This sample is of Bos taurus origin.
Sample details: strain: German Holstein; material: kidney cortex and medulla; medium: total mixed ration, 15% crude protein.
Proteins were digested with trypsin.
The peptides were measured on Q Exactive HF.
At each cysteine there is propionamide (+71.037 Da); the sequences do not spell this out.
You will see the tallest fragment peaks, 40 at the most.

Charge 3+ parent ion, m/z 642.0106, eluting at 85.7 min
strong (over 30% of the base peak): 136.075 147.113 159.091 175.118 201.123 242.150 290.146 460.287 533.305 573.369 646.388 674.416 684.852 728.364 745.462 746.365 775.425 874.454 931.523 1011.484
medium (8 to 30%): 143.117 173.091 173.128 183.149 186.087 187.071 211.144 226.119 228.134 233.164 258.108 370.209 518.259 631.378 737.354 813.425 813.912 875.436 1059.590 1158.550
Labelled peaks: [(175.118, "y1"), (533.305, "y5"), (631.378, "b5"), (646.388, "y6"), (775.425, "y7"), (1059.590, "y10")]
Suggested sequence: KLEFLSM[+15.9949]ANVELSSLAR
Chance of being right: 0.90
PTMs: oxidation on M7
Error: -1.9 ppm
Cleavages seen: 6 of 16
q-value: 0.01
Neutral mass: 1923.010 Da
Probably co-isolated: TM[+15.9949]VEFLEQGEATLSVVR (3+, m/z 642.32): y4 460.287, y5 573.369, y6 674.416, b6 737.354, y9 931.523